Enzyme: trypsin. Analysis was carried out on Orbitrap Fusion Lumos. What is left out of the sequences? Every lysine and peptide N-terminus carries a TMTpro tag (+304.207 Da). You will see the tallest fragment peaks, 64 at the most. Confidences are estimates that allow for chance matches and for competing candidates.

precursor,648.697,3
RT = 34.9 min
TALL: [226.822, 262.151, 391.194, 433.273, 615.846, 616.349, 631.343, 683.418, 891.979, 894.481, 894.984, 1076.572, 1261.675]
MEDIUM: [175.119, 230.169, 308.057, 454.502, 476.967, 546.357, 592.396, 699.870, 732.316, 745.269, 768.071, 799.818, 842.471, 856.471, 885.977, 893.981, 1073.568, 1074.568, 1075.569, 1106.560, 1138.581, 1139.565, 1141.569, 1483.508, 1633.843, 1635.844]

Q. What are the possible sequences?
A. QLHPKPEDESR, high

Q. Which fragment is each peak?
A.
- 175.119: y1
- 262.151: y2
- 391.194: y3
- 732.316: y6
- 1261.675: y8
- 631.343: y8(2+)
- 699.870: y9(2+)
- 433.273: b1
- 546.357: b2
- 683.418: b3